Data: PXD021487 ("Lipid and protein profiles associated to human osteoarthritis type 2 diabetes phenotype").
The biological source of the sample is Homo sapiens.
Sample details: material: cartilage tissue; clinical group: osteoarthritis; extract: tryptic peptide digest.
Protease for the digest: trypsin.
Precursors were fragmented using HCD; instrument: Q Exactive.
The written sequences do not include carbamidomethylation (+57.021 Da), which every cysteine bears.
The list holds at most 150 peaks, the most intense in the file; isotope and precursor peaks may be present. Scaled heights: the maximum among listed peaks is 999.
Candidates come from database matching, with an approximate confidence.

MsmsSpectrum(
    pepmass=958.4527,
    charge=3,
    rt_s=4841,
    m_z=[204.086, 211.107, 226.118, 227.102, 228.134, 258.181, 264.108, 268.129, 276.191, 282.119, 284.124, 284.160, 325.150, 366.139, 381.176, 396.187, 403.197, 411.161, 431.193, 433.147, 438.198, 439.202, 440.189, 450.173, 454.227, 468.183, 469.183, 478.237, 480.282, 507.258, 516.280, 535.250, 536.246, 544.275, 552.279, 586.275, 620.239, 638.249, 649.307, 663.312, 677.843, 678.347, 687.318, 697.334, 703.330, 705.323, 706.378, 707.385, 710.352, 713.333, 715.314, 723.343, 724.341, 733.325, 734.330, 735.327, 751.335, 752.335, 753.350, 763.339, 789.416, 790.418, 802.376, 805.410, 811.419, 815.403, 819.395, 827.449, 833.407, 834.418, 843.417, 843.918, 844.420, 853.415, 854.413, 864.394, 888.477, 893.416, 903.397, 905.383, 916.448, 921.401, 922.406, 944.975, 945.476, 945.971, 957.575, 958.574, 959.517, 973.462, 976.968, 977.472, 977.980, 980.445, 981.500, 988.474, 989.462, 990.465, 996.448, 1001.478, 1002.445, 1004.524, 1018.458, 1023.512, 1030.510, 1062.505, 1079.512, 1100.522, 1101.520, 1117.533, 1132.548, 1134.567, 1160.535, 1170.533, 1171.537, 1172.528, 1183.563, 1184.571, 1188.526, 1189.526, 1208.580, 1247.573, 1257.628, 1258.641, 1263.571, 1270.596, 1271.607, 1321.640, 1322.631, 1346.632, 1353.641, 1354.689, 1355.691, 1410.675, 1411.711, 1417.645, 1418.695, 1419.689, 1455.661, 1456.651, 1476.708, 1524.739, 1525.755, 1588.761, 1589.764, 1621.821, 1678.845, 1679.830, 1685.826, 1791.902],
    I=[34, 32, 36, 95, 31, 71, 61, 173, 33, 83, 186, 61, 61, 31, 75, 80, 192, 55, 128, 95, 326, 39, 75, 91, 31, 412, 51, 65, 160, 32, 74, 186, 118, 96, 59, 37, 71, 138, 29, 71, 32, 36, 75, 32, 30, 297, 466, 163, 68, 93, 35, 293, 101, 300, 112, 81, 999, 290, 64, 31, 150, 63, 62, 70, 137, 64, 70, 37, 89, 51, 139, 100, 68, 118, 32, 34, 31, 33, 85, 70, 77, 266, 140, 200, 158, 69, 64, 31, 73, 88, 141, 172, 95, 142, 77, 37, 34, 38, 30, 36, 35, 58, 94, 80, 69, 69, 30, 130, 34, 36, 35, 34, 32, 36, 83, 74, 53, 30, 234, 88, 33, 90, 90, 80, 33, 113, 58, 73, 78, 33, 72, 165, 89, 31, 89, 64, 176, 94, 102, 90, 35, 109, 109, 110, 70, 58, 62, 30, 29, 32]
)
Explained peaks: no ion series assigned
Likeliest peptide: no confident match
Neutral mass: 2872.336 Da